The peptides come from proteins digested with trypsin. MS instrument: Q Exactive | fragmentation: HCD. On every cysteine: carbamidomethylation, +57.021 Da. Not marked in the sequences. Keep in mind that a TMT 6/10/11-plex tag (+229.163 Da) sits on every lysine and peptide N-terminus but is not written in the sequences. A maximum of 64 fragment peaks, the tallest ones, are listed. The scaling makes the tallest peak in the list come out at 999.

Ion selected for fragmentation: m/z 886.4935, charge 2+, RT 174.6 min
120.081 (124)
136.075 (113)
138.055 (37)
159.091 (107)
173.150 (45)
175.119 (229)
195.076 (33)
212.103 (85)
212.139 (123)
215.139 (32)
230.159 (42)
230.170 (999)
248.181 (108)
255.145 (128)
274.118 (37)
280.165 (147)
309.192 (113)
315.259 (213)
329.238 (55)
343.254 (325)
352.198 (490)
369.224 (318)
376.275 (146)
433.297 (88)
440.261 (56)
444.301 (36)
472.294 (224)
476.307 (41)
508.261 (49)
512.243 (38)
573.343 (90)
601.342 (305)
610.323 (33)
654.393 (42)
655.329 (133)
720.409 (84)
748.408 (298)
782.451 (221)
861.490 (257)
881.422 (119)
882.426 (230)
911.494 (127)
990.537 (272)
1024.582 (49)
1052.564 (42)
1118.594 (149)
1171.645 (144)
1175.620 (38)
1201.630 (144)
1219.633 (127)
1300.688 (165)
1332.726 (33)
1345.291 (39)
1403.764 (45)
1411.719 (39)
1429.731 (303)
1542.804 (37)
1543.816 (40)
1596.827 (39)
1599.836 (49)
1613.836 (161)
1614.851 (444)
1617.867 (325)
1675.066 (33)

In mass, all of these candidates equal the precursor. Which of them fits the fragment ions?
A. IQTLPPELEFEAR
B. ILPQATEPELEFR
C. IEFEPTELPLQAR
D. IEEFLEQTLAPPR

D; IEEFLEQTLAPPR. Matched b and y ions per candidate: 3 for A, 3 for B, 7 for C and 20 for D.

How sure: confident
Interpreted peaks:
175.119: y_1
369.224: y_3
440.261: y_4
654.393: y_6
782.451: y_7
911.494: y_8
1024.582: y_9
1171.645: y_10
1300.688: y_11
1429.731: y_12
343.254: b_1
472.294: b_2
601.342: b_3
748.408: b_4
861.490: b_5
990.537: b_6
1118.594: b_7
1219.633: b_8
1332.726: b_9
1403.764: b_10
255.145: y_2-NH3
352.198: y_3-NH3
1411.719: y_12-H2O
1201.630: b_8-H2O
315.259: a_1
444.301: a_2
573.343: a_3
720.409: a_4
215.139: TL internal
120.081: imm. F
230.170: intact tag